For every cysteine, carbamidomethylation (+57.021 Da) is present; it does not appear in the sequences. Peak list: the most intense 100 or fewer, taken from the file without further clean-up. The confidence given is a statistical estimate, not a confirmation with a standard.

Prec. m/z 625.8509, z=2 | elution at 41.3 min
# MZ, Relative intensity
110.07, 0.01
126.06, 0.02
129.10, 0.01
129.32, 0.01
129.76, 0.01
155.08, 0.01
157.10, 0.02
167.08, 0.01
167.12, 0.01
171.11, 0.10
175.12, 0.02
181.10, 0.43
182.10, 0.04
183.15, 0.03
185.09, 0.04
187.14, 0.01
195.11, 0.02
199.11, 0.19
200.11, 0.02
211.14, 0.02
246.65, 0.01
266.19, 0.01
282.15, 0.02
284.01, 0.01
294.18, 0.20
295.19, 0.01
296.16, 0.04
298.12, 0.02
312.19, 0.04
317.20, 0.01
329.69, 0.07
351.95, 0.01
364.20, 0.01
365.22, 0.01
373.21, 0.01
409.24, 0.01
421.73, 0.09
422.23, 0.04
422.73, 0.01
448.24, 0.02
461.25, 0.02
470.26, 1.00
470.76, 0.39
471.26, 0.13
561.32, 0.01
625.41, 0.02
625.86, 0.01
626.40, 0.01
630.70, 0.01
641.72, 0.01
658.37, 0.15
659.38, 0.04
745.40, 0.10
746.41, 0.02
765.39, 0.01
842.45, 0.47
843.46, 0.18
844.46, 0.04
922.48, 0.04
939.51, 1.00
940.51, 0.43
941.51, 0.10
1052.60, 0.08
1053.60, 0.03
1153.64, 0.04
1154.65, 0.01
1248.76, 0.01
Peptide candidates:
* PTLPPSPLMAAR	0.99
Modified residues: none; Calculated mass: 1249.6853 Da; Share of listed intensity explained: 94%; Bond coverage: 10 of 11; Protein's organism: Homo sapiens; Neutral mass: 1249.687 Da; Order not fixed by the main ion series: none
Fragment matches:
PS-28 internal	157.10
PS-18 internal	167.08
PP-28 internal	167.12
a2	171.11
y1	175.12
b2-18	181.10
b2-18 M+1	182.10
LP-28 internal	183.15
PS internal	185.09
PP internal	195.11
b2	199.11
b2 M+1	200.11
LP internal	211.14
PPS internal	282.15
b3-18	294.18
b3-18 M+1	295.19
b3	312.19
y3	317.20
y6(2+)	329.69
y7-18(2+)	364.20
y7(2+)	373.21
b4	409.24
y8(2+)	421.73
y8(2+) M+1	422.23
y4	448.24
y9-18(2+)	461.25
y9(2+)	470.26
y9(2+) M+1	470.76
y9(2+) M+2	471.26
y5	561.32
y6	658.37
y6 M+1	659.38
y7	745.40
y7 M+1	746.41
y8	842.45
y8 M+1	843.46
y8 M+2	844.46
y9-17	922.48
y9	939.51
y9 M+1	940.51
y10	1052.60
y10 M+1	1053.60
y11	1153.64
y11 M+1	1154.65

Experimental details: Organism(s): Homo sapiens. Proteins were digested with trypsin. Note that fragmentation was by HCD.